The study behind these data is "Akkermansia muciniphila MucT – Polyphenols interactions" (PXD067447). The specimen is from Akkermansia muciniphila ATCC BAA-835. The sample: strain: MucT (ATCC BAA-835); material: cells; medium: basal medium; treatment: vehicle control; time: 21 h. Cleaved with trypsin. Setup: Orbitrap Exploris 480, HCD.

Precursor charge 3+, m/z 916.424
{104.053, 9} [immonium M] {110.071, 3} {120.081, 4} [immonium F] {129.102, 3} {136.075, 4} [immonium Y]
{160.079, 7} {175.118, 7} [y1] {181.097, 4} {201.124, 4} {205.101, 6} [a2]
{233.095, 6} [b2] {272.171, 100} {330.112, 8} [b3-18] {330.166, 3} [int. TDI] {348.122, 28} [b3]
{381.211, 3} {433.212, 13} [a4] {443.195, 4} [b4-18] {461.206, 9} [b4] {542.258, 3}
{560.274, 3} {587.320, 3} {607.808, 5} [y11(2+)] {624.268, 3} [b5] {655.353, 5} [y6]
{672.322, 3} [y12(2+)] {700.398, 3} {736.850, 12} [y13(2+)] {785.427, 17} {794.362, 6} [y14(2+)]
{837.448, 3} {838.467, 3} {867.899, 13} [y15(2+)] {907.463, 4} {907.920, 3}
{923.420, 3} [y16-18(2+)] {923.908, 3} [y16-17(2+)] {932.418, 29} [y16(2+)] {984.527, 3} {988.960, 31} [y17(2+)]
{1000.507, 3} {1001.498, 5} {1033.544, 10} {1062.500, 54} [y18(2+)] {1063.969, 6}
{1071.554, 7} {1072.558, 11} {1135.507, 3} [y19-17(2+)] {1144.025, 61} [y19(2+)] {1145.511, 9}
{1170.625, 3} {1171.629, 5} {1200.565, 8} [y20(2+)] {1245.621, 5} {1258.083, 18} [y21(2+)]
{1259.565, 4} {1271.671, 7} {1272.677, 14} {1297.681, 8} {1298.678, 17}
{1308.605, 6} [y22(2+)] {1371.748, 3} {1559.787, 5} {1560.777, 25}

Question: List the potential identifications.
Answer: MTDIYFIEFDEEGRMSQPNAPTR, 99%
Another precursor seems to contribute: FDPTVTVSFHLTVDPR (2+, m/z 915.97): 272.171 [y2]; 560.274 [b5]; 700.398 [y6]; 984.527 [y8]; 1071.554 [y9]; 1170.625 [y10]; 1271.671 [y11]